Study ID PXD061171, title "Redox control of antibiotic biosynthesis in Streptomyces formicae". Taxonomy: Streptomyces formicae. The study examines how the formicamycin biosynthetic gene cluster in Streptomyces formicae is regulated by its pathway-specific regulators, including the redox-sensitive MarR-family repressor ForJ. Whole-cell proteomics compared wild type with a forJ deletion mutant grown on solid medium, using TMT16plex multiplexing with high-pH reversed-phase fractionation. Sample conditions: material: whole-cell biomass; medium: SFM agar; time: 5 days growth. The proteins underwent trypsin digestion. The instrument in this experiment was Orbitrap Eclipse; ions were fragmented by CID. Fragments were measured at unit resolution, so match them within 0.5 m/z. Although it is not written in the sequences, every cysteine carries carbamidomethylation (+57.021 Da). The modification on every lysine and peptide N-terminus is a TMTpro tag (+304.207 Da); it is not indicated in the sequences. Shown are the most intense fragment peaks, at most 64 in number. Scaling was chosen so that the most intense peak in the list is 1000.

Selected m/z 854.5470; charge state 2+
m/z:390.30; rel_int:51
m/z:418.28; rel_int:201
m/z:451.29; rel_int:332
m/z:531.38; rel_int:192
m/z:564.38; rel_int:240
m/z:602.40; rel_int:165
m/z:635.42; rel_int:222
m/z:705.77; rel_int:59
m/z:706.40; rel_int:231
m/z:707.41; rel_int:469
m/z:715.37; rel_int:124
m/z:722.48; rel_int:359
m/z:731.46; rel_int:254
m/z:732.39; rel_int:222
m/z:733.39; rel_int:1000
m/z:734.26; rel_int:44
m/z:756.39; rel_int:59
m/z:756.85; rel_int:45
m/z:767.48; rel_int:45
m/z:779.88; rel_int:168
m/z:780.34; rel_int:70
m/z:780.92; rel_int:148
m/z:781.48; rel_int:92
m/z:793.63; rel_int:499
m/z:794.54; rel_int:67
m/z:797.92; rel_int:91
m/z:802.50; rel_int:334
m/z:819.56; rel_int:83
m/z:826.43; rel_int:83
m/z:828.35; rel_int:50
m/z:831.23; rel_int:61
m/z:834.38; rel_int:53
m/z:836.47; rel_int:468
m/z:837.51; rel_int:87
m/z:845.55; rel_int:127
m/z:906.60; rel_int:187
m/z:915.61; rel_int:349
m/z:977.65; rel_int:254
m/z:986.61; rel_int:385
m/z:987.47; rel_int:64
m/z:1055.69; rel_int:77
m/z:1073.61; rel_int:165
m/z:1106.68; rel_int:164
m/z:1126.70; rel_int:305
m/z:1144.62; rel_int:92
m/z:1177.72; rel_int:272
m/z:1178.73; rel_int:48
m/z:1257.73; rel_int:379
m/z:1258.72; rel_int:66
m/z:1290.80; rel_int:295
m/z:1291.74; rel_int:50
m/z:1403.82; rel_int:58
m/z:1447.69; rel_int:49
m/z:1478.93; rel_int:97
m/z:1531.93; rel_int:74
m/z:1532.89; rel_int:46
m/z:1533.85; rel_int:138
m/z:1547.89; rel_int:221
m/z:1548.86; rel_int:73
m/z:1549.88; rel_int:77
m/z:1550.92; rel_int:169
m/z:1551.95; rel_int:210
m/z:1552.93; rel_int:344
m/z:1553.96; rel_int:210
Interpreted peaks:
- 451.29: y1
- 564.38: y2
- 635.42: y3
- 722.48: y4
- 793.63: y5
- 906.60: y6
- 977.65: y7
- 1106.68: y8
- 1177.72: y9
- 1290.80: y10
- 418.28: b1
- 531.38: b2
- 602.40: b3
- 731.46: b4
- 802.50: b5
- 915.61: b6
- 986.61: b7
- 1073.61: b8
- 1144.62: b9
- 1257.73: b10
- 1055.69: b8-H2O
- 1126.70: b9-H2O
- 390.30: a1
- 845.55: p-H2O++
- 794.54: y5 iso1
- 987.47: b7 iso1
- 1178.73: y9 iso1
- 1258.72: b10 iso1
- 1291.74: y10 iso1
What it could be:
1) LLAEALASALK, 99%
Formula: C66[13C]14H140N14[15N]4O21
Precursor mass error: +0.2 ppm
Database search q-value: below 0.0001
Residues whose order the peaks leave open: none